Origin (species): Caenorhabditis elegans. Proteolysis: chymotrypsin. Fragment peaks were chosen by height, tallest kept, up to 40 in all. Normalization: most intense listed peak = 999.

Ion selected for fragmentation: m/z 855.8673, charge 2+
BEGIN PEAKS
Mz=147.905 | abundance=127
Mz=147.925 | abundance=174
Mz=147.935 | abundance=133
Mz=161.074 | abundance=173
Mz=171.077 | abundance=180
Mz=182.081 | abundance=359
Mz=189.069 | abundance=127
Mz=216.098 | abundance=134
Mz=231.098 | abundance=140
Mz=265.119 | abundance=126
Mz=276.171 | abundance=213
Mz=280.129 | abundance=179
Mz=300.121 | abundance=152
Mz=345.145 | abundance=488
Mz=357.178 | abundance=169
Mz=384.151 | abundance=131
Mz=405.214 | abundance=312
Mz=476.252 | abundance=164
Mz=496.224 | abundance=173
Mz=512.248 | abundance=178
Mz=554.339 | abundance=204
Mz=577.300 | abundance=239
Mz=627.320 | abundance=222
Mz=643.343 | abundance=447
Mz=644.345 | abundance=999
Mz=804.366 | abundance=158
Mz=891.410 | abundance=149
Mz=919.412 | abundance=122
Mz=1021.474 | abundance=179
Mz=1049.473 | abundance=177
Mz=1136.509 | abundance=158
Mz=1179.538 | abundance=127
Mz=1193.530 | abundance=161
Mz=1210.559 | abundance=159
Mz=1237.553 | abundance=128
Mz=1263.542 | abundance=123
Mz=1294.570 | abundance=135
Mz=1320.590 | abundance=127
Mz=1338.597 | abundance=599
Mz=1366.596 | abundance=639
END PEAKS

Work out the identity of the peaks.
161.074 a2, 182.081 y1, 189.069 b2, 345.145 y2, 804.366 b8, 891.410 b9, 1021.474 a11, 1049.473 b11, 1136.509 b12, 1237.553 b13, 1263.542 y11, 1338.597 a14, 1366.596 b14

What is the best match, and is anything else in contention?
GMGTTAERSSASTEYY - confident, 99%

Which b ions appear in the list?
b2, b8, b9, b11, b12, b13 and b14.

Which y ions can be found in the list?
y1, y2 and y11.